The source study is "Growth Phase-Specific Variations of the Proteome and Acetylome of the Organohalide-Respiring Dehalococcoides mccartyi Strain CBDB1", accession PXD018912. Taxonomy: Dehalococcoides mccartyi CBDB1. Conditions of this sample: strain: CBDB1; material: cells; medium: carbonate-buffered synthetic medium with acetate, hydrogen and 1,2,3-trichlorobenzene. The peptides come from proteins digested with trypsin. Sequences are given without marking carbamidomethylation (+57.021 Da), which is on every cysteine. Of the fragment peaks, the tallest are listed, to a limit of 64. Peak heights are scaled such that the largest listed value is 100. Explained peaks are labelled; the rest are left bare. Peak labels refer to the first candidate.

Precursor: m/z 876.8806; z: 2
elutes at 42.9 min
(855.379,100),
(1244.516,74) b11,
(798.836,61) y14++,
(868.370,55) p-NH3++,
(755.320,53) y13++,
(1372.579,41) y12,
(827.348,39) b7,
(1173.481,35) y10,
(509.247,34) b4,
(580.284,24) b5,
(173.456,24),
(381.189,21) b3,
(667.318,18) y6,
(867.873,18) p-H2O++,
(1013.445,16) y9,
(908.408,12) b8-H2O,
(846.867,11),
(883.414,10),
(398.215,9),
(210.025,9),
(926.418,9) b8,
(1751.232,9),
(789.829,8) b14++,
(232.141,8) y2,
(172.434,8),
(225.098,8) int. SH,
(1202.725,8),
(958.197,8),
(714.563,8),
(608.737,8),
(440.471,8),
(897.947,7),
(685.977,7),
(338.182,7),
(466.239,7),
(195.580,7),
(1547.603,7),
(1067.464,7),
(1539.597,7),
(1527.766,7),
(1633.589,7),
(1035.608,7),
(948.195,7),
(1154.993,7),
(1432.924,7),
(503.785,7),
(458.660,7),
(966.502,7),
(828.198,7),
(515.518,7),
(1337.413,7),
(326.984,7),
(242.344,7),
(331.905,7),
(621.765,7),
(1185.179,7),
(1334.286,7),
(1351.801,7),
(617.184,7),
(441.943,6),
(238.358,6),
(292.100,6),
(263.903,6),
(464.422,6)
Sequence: (+43.01)-LSHQACSVCGTYNGR (0.75); else anything else (0.25)
Measured neutral mass: 1751.747 Da